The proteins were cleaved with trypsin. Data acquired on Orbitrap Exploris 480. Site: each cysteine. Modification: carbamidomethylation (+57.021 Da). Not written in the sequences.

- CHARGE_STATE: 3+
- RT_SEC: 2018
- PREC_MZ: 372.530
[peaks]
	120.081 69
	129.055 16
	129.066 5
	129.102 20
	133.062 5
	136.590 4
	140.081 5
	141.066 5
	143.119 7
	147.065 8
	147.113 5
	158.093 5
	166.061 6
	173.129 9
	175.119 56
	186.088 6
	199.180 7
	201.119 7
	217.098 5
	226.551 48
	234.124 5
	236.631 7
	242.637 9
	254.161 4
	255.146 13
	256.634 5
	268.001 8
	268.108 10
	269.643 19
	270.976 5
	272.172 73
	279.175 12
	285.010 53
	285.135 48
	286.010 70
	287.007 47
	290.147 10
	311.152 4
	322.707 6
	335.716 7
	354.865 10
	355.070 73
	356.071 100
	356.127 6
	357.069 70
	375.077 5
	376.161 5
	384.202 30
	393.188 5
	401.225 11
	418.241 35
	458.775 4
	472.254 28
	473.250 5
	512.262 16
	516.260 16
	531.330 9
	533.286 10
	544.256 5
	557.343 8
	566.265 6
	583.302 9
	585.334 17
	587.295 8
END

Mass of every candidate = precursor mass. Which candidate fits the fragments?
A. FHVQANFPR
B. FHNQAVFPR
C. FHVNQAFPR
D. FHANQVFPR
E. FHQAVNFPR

Chosen: A (FHVQANFPR). Ion types: b and y; matched: 9 for A, 4 for B, 5 for C, 4 for D and 6 for E.

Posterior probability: 99%
Matched peaks: {"120.081": "immonium F", "136.590": "y2^2", "158.093": "y1-17", "175.119": "y1", "254.161": "y2-18", "255.146": "y2-17", "256.634": "b4^2", "272.172": "y2", "285.135": "b2", "384.202": "b3", "512.262": "b4", "516.260": "y4-17", "533.286": "y4", "583.302": "b5", "587.295": "y5-17"}